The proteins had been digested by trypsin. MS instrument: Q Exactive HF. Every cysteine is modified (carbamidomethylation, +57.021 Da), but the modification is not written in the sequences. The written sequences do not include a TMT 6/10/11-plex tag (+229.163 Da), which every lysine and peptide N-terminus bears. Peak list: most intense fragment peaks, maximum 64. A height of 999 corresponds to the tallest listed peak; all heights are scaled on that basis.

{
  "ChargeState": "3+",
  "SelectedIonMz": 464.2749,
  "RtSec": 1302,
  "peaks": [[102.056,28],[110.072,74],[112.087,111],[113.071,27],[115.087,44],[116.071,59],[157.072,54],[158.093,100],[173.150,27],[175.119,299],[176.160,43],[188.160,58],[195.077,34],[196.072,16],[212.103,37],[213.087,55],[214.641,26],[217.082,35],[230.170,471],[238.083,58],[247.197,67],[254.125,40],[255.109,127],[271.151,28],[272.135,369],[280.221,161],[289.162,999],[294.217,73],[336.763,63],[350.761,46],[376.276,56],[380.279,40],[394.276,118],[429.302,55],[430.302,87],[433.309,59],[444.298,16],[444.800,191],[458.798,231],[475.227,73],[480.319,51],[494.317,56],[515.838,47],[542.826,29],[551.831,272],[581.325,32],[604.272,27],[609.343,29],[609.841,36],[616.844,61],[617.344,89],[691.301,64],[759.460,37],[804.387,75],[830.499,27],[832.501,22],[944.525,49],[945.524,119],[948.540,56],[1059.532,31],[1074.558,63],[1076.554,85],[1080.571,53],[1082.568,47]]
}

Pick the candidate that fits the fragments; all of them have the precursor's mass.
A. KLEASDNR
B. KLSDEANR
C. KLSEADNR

C, peptide KLSEADNR. How many b and y ions match? 8 for A, 9 for B and 12 for C.

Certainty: very high, 99%
Annotation:
- 102.056: imm(E)
- 112.087: imm(R-NH3)
- 158.093: y1-NH3
- 175.119: y1
- 217.082: int(SE)
- 230.170: cleaved tag
- 271.151: y2-H2O
- 272.135: y2-NH3
- 289.162: y2
- 294.217: b1++
- 350.761: b2++
- 394.276: b3++
- 458.798: b4++
- 475.227: y4
- 494.317: b5++
- 542.826: b6-H2O++
- 551.831: b6++
- 604.272: y5
- 691.301: y6
- 804.387: y7